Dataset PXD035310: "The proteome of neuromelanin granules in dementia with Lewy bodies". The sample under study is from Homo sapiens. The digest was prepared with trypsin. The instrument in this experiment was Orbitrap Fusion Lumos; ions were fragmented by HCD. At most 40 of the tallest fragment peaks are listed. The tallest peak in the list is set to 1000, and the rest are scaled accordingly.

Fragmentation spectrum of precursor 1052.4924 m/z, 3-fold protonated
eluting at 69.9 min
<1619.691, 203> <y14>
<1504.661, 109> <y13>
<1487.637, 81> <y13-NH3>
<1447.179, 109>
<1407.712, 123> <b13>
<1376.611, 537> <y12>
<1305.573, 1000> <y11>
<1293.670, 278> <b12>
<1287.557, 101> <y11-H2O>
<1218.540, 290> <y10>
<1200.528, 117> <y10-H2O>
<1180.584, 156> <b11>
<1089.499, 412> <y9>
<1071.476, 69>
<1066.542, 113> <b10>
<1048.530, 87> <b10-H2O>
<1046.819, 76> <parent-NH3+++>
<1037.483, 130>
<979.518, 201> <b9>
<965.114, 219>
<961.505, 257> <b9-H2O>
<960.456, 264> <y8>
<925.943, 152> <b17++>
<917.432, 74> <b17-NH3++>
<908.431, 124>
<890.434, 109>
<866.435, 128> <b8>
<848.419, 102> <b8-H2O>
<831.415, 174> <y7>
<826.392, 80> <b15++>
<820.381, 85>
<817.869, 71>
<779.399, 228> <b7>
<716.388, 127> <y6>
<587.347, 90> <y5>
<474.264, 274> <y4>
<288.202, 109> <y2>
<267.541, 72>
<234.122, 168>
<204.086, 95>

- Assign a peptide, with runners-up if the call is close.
  IAESHLQSISNLNEN[+0.9840]QASEEEDELGELR (0.98)